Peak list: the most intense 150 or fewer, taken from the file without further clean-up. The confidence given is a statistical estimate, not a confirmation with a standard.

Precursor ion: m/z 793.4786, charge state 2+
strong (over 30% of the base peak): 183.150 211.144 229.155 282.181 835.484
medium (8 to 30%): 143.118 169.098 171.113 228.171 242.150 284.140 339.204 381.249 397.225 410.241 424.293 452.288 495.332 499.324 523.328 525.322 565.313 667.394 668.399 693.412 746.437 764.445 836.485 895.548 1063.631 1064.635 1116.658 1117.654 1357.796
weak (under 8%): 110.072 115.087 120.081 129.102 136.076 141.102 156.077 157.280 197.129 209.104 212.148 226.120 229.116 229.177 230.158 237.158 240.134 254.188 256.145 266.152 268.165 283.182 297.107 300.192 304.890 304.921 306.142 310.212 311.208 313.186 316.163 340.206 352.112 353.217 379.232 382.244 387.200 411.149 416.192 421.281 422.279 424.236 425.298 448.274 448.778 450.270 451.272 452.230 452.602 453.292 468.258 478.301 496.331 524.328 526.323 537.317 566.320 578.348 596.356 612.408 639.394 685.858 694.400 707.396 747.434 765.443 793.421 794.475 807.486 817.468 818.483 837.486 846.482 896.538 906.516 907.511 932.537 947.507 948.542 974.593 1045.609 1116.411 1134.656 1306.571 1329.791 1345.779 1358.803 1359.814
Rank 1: GLAPLAPAPWLKAAPL (prob. 99%)
Modifications: none; Formula: C78H124N18O17; Bond coverage: 10 of 15; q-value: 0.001; Species: Hermetia illucens; Order taken from the database: G1-L2, P7-A8, P9-W10, K12-A13, P15-L16
Fragment matches:
a2 143.118
b2 171.113
y2-H2O 211.144
y2-H2O 13C 212.148
y2 229.155
y2 13C 230.158
internal APA 240.134
b3 242.150
internal PAP 266.152
y3-H2O 282.181
y3-H2O 13C 283.182
y3 300.192
a4 311.208
b4 339.204
b4 13C 340.206
y4-H2O 353.217
internal PLAP 379.232
internal PWL 397.225
a5 424.293
a5 13C 425.298
y8^2+ 448.274
y8^2+ 13C 448.778
internal PLAPA 450.270
internal PAPW 452.230
b5 452.288
b5 13C 453.292
internal APWL 468.258
a6 495.332
a6 13C 496.331
y5 499.324
b6 523.328
b6 13C 524.328
internal PWLK 525.322
internal PWLK 13C 526.323
internal PAPWL 565.313
internal PAPWL 13C 566.320
internal PWLKA 596.356
y6 612.408
internal PWLKAA 667.394
internal PWLKAA 13C 668.399
internal PAPWLK 693.412
y8 895.548
y10 1063.631
y10 13C 1064.635
b14 1357.796
b14 13C 1358.803
b14 13C2 1359.814

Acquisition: In terms of species, the sample is from Hermetia illucens. Protease treatment was omitted before the peptides were measured. MS2 spectra: HCD, acquired on Q Exactive HF-X.